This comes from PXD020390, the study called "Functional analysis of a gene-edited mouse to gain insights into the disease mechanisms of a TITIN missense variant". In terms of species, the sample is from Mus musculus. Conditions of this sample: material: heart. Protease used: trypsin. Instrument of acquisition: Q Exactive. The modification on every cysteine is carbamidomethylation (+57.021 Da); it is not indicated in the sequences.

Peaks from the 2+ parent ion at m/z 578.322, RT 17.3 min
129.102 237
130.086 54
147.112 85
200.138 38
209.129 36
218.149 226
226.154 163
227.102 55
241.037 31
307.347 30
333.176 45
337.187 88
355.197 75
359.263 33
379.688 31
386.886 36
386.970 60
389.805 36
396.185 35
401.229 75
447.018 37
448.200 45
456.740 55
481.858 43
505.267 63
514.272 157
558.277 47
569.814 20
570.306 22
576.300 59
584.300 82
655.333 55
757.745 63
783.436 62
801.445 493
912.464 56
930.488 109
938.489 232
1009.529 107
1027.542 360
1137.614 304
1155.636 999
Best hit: KPEPKKDDAK
Chance of being right: 0.99
Calculated mass: 1154.6295 Da; Share of listed intensity explained: 81%; Bonds covered: 8 of 9; Protein match: Myosin light chain 3 (Myl3, P09542); Position in protein: 5-14; Precursor neutral mass: 1154.629 Da; Stretches of unproven order: P4-K5
Fragment ions: y1-H2O at 129.102 | y1-NH3 at 130.086 | y1 at 147.112 | y2-H2O at 200.138 | b2-NH3 at 209.129 | y2 at 218.149 | b2 at 226.154 | internal PE at 227.102 | y3 at 333.176 | b3-H2O at 337.187 | b3 at 355.197 | y7++ at 401.229 | y4 at 448.200 | y8-H2O++ at 456.740 | b9++ at 505.267 | y9++ at 514.272 | prec-NH3++ at 569.814 | y5 at 576.300 | internal PKKDD at 584.300 | y7-H2O at 783.436 | y7 at 801.445 | y8 at 930.488 | b8 at 938.489 | b9 at 1009.529 | y9 at 1027.542 | prec at 1155.636